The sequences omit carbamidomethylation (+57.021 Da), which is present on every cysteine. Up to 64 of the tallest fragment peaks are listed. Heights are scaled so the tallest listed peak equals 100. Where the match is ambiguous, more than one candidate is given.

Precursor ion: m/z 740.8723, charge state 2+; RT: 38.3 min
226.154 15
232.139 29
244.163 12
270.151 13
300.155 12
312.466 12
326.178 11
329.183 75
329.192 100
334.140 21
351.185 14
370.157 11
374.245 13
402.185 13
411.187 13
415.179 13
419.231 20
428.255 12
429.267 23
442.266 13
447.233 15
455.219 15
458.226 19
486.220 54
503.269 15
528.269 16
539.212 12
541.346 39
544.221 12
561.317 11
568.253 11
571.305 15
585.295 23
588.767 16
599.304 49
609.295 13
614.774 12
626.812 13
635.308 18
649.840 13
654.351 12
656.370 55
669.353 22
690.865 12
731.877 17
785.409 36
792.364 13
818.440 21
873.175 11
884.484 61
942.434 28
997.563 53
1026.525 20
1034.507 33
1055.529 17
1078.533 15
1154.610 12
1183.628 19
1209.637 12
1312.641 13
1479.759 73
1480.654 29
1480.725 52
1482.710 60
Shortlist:
#1 SM[+15.9949]VLESFQDLAPK: 90%
Mods: oxidation on M2
Formula: C65H105N15O22S
Monoisotopic mass: 1479.7279 Da
Precursor mass error: +1.4 ppm
Bond coverage: 4 of 12
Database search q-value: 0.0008
Source protein: Oligoendopeptidase F (CCNA_03422, A0A0H3CEW3)
Protein positions: 323-335
Taxon: Caulobacter vibrioides
Annotated peaks: 226.154 is y2-H2O, 244.163 is y2, 334.140 is b3, 654.351 is y6-NH3, 792.364 is b7-H2O, 818.440 is y7, 1034.507 is y9, 1480.725 is prec

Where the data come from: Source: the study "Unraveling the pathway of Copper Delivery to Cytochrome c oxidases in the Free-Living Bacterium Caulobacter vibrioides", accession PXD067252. The origin of the sample is Caulobacter vibrioides NA1000. Experimental condition: strain: NA1000; material: whole cells. For digestion, trypsin was used. Measured on timsTOF Pro.